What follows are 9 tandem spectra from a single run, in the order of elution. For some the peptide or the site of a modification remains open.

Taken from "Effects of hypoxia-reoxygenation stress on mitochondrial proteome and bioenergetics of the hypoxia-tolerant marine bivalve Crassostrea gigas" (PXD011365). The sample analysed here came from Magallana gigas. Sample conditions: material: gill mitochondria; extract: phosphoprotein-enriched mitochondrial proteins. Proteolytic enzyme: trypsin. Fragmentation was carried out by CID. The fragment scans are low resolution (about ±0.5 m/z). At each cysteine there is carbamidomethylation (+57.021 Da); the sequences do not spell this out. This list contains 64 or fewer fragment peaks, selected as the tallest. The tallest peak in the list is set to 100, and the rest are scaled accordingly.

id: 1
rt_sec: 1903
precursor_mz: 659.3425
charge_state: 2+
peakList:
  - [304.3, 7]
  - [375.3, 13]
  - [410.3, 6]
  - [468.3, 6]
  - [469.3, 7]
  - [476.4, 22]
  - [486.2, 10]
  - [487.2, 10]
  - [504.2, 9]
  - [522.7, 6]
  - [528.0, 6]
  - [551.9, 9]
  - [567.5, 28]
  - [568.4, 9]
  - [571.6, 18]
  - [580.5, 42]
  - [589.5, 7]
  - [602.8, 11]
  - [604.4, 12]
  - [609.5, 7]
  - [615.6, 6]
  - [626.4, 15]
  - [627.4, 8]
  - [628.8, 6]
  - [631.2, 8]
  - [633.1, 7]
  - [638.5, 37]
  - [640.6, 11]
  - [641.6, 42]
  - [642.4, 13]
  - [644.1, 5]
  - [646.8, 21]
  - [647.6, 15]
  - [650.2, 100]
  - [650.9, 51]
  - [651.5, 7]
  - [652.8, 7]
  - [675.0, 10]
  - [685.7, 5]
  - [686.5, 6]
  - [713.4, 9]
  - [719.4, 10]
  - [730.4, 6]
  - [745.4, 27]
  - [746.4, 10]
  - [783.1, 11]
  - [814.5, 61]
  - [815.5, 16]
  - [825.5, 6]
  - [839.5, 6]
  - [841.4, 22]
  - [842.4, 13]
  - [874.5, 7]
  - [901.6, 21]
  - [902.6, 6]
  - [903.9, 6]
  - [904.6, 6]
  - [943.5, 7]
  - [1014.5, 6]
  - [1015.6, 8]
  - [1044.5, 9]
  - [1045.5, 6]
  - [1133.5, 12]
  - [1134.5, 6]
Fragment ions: 375.3 y(3), 476.4 y(4), 589.5 y(5), 814.5 y(7), 901.6 y(8), 1015.6 y(9), 580.5 y(11)++, 504.2 b(6), 943.5 b(10), 1044.5 b(11), 486.2 b(6)-H2O, 825.5 b(9)-NH3, 650.2 precursor-H2O++, 815.5 y(7) isotope, 902.6 y(8) isotope, 1045.5 b(11) isotope
Call: SASGNSPQLTTVR, 0.99
Neutral mass: 1316.670 Da

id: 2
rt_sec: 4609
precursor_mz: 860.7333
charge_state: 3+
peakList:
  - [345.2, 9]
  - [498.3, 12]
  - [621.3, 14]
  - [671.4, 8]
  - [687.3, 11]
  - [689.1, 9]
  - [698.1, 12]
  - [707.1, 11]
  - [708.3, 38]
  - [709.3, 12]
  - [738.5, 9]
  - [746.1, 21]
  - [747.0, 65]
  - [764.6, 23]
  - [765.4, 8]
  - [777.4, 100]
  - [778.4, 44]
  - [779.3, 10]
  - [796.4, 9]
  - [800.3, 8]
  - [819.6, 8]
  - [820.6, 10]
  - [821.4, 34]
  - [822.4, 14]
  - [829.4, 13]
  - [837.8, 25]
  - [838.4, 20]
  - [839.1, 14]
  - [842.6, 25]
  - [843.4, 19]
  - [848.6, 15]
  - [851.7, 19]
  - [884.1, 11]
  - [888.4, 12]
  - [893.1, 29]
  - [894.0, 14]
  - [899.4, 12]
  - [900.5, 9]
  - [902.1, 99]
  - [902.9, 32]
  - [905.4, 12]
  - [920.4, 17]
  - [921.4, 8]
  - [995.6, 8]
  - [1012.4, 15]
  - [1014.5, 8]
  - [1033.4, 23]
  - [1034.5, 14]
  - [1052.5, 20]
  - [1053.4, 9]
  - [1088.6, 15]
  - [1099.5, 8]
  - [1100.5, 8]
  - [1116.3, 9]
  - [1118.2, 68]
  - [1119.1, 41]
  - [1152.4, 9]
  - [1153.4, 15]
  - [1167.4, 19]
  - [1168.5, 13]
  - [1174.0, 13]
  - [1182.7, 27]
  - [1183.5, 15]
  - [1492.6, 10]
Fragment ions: 777.4 y(7), 905.4 y(8), 1167.4 y(10), 1118.2 y(20)++, 1182.7 y(21)++, 345.2 b(3), 1153.4 b(10), 671.4 b(12)++, 707.1 b(13)++, 837.8 b(15)++, 902.1 b(16)++, 1014.5 b(19)++, 1152.4 b(21)++, 888.4 y(8)-NH3, 893.1 b(16)-H2O++, 764.6 y(14)++ or b(14)++, 1052.5 y(9) or b(9), 778.4 y(7) isotope, 1168.5 y(10) isotope
Call: SQEPEERPVTSTADFQPAGFEEK selected as M+1, 0.90
Neutral mass: 2579.178 Da (M+1 peak)

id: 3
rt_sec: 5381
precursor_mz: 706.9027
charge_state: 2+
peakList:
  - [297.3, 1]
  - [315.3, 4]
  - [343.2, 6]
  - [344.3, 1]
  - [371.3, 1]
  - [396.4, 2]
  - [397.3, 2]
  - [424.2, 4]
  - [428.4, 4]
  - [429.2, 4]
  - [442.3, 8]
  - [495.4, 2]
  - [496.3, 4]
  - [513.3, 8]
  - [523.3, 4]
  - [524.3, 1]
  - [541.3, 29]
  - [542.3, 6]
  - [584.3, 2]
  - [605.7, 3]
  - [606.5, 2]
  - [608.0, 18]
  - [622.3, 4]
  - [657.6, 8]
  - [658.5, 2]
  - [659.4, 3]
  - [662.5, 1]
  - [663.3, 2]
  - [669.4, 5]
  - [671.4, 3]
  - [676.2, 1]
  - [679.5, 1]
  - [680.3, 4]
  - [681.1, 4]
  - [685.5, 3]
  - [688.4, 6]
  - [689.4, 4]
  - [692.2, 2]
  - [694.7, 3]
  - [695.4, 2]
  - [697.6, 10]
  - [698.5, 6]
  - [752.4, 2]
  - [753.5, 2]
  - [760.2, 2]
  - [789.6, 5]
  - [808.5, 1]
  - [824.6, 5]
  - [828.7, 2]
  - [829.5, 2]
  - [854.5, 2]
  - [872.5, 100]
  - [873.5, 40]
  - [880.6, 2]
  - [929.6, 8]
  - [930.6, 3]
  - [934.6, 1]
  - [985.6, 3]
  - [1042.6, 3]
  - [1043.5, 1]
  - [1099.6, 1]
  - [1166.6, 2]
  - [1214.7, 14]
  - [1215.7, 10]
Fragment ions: 872.5 y(8), 985.6 y(9), 1042.6 y(10), 1214.7 y(12), 608.0 y(12)++, 657.6 y(13)++, 428.4 b(5), 541.3 b(6), 523.3 b(6)-H2O, 343.2 a(4), 513.3 a(6), 697.6 precursor-H2O++, 542.3 b(6) isotope, 873.5 y(8) isotope, 1043.5 y(10) isotope, 1215.7 y(12) isotope
Call: VVN(deam)GGIPETTALLK, 0.90
Neutral mass: 1411.791 Da

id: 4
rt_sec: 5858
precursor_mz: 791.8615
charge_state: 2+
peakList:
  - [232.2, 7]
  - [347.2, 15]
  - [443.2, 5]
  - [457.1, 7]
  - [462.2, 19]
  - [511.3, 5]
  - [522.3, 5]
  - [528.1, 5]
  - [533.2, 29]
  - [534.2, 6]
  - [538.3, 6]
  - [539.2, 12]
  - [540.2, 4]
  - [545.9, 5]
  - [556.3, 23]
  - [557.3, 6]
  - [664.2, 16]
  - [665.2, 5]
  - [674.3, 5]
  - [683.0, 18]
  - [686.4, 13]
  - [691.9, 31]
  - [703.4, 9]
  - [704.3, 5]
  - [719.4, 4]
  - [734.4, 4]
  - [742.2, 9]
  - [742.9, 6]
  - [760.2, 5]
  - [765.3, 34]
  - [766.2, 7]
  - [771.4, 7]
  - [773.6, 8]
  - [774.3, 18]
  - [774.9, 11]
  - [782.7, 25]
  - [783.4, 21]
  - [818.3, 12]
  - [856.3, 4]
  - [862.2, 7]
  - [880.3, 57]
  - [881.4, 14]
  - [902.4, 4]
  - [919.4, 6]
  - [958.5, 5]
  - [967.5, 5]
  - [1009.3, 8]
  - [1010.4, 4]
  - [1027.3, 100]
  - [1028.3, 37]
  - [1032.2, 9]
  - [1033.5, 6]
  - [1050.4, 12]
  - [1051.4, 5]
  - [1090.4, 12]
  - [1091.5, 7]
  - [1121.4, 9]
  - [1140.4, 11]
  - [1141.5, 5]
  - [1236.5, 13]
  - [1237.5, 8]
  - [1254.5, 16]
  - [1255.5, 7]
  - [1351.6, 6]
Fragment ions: 232.2 y(2), 347.2 y(3), 462.2 y(4), 533.2 y(5), 664.2 y(6), 765.3 y(7), 880.3 y(8), 1027.3 y(9), 1140.4 y(10), 1254.5 y(11), 691.9 y(12)++, 742.2 y(13)++, 443.2 b(4), 556.3 b(5), 703.4 b(6), 818.3 b(7), 919.4 b(8), 1050.4 b(9), 1121.4 b(10), 1236.5 b(11), 1351.6 b(12), 862.2 y(8)-H2O, 1009.3 y(9)-H2O, 538.3 b(5)-H2O, 539.2 b(5)-NH3, 686.4 b(6)-NH3, 902.4 b(8)-NH3, 1033.5 b(9)-NH3, 782.7 precursor-H2O++, 534.2 y(5) isotope, 540.2 b(5)-NH3 isotope, 557.3 b(5) isotope, 665.2 y(6) isotope, 704.3 b(6) isotope, 766.2 y(7) isotope, 881.4 y(8) isotope, 1028.3 y(9) isotope, 1051.4 b(9) isotope, 1141.5 y(10) isotope, 1255.5 y(11) isotope
Call: VTQNLFDTMADN(deam)GR, 0.99
Neutral mass: 1581.708 Da

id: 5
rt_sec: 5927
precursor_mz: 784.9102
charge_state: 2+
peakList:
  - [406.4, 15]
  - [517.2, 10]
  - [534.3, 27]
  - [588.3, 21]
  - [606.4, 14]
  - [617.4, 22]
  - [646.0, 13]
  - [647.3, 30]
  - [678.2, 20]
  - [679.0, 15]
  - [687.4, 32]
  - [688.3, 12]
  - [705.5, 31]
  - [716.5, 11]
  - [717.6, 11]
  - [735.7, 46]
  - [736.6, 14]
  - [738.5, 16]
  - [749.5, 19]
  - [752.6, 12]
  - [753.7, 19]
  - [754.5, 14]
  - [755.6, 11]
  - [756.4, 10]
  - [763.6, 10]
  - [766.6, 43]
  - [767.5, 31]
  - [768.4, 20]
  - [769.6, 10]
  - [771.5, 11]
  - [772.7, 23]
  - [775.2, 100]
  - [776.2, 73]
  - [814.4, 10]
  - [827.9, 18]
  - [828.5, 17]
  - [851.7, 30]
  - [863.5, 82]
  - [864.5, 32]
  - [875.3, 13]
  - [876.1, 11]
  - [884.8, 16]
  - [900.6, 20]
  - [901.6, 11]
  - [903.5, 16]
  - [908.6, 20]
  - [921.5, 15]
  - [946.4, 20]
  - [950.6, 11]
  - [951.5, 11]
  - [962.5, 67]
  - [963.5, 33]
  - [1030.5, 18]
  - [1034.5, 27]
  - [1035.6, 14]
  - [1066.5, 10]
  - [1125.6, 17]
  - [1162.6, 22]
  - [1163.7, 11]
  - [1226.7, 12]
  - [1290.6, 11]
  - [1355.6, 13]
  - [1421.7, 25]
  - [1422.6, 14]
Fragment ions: 534.3 y(4), 647.3 y(5), 863.5 y(7), 962.5 y(8), 1125.6 y(9), 1226.7 y(10), 1355.6 y(11), 606.4 b(5), 705.5 b(6), 921.5 b(8), 1034.5 b(9), 1162.6 b(10), 1290.6 b(11), 1421.7 b(12), 517.2 y(4)-NH3, 588.3 b(5)-H2O, 687.4 b(6)-H2O, 903.5 b(8)-H2O, 775.2 precursor-H2O++, 688.3 b(6)-H2O isotope, 864.5 y(7) isotope, 963.5 y(8) isotope, 1035.6 b(9) isotope, 1163.7 b(10) isotope, 1422.6 b(12) isotope
Call: VIETYVSEIQQMK selected as M+1, 0.99
Neutral mass: 1567.806 Da (M+1 peak)

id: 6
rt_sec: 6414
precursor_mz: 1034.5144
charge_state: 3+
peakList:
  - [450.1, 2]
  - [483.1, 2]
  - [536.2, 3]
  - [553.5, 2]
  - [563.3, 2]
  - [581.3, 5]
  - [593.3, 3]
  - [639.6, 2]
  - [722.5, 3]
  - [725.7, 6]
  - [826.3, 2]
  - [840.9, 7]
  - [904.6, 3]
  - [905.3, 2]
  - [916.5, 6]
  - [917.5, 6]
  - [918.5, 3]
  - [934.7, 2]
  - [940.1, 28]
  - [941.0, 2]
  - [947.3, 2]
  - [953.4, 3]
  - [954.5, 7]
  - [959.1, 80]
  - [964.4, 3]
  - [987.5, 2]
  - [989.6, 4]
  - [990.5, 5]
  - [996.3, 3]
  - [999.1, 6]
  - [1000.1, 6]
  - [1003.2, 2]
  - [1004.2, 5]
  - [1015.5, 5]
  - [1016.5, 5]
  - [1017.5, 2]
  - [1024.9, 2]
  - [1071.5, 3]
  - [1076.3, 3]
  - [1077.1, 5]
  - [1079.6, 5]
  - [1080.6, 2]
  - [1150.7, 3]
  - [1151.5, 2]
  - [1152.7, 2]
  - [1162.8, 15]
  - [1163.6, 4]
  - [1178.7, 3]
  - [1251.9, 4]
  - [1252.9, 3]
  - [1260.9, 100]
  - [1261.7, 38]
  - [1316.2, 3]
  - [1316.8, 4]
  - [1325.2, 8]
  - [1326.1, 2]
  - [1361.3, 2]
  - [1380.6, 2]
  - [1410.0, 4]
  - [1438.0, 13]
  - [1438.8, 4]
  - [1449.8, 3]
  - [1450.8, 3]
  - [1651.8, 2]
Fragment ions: 536.2 y(5), 593.3 y(6), 722.5 y(7), 964.4 y(9), 1079.6 y(10), 1178.7 y(11), 904.6 y(18)++, 989.6 y(20)++, 1162.8 y(24)++, 1260.9 y(26)++, 1325.2 y(27)++, 940.1 y(29)+++, 1438.0 y(30)++, 959.1 y(30)+++, 581.3 b(6), 563.3 b(6)-H2O, 1080.6 y(10) isotope
Call: LLGPAEPVGDSSGLGVSDGDVVDLEEGSSSKK selected as M+1, 0.99
Neutral mass: 3100.521 Da (M+1 peak)

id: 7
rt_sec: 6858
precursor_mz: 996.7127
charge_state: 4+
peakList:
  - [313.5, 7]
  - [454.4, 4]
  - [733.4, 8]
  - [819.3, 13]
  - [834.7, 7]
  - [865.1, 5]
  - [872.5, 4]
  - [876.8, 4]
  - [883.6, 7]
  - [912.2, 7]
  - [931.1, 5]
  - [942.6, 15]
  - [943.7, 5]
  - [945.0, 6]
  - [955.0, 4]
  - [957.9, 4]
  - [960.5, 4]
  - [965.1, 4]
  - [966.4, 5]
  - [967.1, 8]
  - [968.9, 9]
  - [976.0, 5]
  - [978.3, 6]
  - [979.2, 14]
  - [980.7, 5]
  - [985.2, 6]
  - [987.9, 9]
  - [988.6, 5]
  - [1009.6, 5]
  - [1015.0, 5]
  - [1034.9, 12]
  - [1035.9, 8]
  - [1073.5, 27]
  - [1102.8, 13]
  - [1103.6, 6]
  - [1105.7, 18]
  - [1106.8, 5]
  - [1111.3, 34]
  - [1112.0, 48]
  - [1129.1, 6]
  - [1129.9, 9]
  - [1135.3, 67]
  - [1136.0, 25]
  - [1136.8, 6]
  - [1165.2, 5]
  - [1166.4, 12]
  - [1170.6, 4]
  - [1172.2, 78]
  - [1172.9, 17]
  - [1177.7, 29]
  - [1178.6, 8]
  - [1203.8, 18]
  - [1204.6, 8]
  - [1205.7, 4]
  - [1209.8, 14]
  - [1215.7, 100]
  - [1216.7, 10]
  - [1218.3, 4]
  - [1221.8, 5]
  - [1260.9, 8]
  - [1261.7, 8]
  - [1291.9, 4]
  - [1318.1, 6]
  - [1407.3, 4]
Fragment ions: 942.6 y(9), 1105.7 y(10), 819.3 y(15)++, 1102.8 y(20)++, 1203.8 y(22)++, 1034.9 y(28)+++, 1111.3 y(30)+++, 1135.3 y(31)+++, 1177.7 y(32)+++, 454.4 b(5), 985.2 b(19)++, 1261.7 b(24)++, 976.0 b(19)-H2O++, 943.7 y(9) isotope, 1106.8 y(10) isotope
Call: LGGILQANDGNCHLDSN(deam)GMYTDSSNKDYPSLSQIAVK, 0.50 / LGGILQANDGNCHLDSNGMYTDSSN(deam)KDYPSLSQIAVK, 0.10
Neutral mass: 3982.822 Da

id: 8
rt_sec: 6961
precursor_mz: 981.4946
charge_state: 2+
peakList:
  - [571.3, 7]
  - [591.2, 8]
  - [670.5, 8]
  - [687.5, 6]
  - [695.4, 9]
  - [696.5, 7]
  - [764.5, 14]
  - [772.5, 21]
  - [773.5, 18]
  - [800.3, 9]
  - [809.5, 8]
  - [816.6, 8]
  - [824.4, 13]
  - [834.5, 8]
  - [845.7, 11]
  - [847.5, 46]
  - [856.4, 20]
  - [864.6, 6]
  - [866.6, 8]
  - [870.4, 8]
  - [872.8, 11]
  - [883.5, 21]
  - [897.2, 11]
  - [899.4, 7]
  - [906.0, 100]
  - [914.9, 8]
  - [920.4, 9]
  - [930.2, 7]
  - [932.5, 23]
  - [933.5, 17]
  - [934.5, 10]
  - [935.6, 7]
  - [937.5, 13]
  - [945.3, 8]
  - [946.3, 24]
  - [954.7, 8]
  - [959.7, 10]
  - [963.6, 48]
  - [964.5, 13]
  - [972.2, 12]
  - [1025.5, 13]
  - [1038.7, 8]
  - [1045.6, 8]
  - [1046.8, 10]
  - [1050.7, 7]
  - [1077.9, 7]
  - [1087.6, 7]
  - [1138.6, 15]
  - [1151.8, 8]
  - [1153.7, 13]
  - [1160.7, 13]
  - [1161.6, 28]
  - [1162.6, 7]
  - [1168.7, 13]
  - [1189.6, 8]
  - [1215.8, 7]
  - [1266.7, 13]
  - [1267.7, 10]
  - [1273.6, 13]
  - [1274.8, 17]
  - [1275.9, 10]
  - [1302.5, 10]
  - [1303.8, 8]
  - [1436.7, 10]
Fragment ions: 695.4 y(6), 809.5 y(7), 1025.5 y(9), 1138.6 y(10), 1266.7 y(11), 1436.7 y(13), 824.4 b(8), 937.5 b(9), 1038.7 b(10), 1153.7 b(11)
Call: LANQVGLQLTDNPYTTVD, 0.90
Neutral mass: 1960.975 Da

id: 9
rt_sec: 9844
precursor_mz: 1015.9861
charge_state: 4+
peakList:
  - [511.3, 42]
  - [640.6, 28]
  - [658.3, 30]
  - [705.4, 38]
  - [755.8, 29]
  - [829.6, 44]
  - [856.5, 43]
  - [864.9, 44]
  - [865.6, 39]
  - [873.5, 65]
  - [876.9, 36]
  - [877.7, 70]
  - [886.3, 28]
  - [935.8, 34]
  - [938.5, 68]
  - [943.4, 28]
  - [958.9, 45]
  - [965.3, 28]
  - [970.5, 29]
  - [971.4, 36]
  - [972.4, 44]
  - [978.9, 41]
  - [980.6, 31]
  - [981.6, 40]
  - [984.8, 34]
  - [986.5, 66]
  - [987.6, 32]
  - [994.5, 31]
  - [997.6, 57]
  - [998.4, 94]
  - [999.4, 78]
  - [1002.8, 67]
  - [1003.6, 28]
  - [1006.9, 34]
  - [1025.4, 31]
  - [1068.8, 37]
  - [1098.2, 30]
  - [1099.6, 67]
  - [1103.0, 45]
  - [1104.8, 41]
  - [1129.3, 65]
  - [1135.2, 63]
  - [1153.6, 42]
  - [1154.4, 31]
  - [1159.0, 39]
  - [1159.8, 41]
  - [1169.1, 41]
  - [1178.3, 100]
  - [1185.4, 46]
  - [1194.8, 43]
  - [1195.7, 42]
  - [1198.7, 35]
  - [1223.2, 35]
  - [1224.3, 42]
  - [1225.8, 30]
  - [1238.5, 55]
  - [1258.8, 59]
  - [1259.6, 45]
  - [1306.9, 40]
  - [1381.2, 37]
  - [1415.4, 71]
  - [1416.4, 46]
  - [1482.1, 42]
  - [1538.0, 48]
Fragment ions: 511.3 y(4), 658.3 y(5), 873.5 y(7), 986.5 y(8), 1099.6 y(9), 705.4 b(12)++, 755.8 b(13)++, 829.6 b(14)++, 864.9 b(15)++, 938.5 b(16)++, 1002.8 b(17)++, 1159.0 b(20)++, 1194.8 b(21)++, 1258.8 b(22)++, 640.6 b(11)++ or y(5)-H2O, 987.6 y(8) isotope
Call: PEPEHM(ox)EEGEVETFAFQAEIAQLMSLIINTFYSNK selected as M+2, 0.85
Neutral mass: 4059.915 Da (M+2 peak)